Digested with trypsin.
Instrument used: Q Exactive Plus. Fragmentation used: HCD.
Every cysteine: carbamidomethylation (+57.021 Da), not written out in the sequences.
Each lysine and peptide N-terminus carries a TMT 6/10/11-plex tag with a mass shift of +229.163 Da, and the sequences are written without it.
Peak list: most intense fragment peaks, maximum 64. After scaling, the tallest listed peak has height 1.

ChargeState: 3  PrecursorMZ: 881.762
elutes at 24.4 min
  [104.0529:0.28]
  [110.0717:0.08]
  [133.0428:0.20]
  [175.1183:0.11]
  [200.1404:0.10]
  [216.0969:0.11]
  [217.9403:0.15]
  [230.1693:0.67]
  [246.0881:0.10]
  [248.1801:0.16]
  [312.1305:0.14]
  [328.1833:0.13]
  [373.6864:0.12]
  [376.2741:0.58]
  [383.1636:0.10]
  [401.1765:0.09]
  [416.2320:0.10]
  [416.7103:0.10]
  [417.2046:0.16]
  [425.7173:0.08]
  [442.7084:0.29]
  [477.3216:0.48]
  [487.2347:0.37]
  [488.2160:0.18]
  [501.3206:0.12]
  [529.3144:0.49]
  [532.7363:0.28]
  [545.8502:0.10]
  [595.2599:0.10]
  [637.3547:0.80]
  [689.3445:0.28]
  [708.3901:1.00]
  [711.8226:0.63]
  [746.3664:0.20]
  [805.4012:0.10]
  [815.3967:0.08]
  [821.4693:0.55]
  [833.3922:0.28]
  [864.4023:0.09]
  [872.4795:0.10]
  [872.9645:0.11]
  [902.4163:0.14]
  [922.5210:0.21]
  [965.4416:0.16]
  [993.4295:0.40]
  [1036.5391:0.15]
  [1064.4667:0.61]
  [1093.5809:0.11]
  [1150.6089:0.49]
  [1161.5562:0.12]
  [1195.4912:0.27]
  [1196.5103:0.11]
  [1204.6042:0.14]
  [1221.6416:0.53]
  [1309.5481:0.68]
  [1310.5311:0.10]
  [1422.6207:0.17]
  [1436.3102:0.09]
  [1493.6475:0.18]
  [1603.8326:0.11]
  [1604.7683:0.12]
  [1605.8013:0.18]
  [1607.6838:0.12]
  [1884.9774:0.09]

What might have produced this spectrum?
EGICGSCAMNIAGGNTLACTK
Reliability: very strong

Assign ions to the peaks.
imm. M = 104.0529, imm. C(cam) = 133.0428, int(NT) = 216.0969, cleaved tag = 230.1693, int(MN) = 246.0881, y1+ = 376.2741, b2+ = 416.2320, y2+ = 477.3216, a3+ = 501.3206, b3+ = 529.3144, y3+ = 637.3547, b4+ = 689.3445, y4+ = 708.3901, b5+ = 746.3664, a6+ = 805.4012, b6-H2O+ = 815.3967, y5+ = 821.4693, b6+ = 833.3922, y6+ = 922.5210, b7+ = 993.4295, b8+ = 1064.4667, y8+ = 1093.5809, y9+ = 1150.6089, b9+ = 1195.4912, y10-NH3+ = 1204.6042, y10+ = 1221.6416, b10+ = 1309.5481, b11+ = 1422.6207

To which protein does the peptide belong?
Succinate dehydrogenase [ubiquinone] iron-sulfur subunit, mitochondrial (SDHB, Q9YHT2), residues 105 to 125.